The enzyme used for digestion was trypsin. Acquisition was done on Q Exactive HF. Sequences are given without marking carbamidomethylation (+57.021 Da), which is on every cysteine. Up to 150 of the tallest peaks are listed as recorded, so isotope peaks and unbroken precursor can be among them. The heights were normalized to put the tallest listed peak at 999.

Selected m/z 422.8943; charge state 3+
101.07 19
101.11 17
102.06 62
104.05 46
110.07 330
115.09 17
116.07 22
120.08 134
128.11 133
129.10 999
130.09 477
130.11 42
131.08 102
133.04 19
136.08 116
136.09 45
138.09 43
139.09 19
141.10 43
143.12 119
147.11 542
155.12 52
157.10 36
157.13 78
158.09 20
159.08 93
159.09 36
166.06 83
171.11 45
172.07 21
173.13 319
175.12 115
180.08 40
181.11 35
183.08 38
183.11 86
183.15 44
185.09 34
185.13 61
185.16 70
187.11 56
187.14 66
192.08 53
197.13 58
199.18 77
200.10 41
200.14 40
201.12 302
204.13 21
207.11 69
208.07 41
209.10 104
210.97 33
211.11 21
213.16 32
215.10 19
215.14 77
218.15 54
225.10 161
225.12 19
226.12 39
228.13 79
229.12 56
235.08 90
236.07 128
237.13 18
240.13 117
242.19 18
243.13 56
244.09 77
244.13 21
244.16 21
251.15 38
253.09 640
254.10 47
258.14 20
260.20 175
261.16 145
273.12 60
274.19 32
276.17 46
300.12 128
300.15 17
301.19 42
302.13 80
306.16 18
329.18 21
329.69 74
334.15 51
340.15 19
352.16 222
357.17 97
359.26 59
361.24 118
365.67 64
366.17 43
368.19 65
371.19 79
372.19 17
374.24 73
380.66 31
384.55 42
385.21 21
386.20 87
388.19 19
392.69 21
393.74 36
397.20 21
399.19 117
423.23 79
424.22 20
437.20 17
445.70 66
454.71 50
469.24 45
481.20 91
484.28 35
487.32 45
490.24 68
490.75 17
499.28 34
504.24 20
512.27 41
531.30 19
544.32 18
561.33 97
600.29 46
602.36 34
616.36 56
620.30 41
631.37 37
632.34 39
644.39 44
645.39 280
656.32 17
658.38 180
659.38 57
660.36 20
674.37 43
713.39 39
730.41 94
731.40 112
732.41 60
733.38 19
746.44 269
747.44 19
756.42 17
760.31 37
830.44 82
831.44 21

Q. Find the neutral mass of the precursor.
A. 1265.661 Da, i.e. (m/z − 1.00728) × 3.

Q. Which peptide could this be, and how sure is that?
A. DHVEKPSDVLK
Certainty: near certain

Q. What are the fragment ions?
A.
m/z 101.11: imm K
m/z 102.06: imm E
m/z 110.07: imm H
m/z 129.10: y1-H2O
m/z 130.09: y1-NH3
m/z 130.11: y1-H2O 13C
m/z 147.11: y1
m/z 225.10: a2
m/z 235.08: b2-H2O
m/z 242.19: y2-H2O
m/z 253.09: b2
m/z 254.10: b2 13C
m/z 260.20: y2
m/z 300.12: PSD internal
m/z 302.13: SDV internal
m/z 329.69: y6++
m/z 334.15: b3-H2O
m/z 352.16: b3
m/z 359.26: y3
m/z 366.17: HVE internal
m/z 384.55: y10+++
m/z 388.19: b7-H2O++
m/z 393.74: y7++
m/z 397.20: b7++
m/z 399.19: PSDV internal
m/z 445.70: b8-H2O++
m/z 454.71: b8++
m/z 481.20: b4
m/z 499.28: y9-NH3++
m/z 504.24: b9++
m/z 512.27: PSDVL internal
m/z 561.33: y5
m/z 658.38: y6
m/z 659.38: y6 13C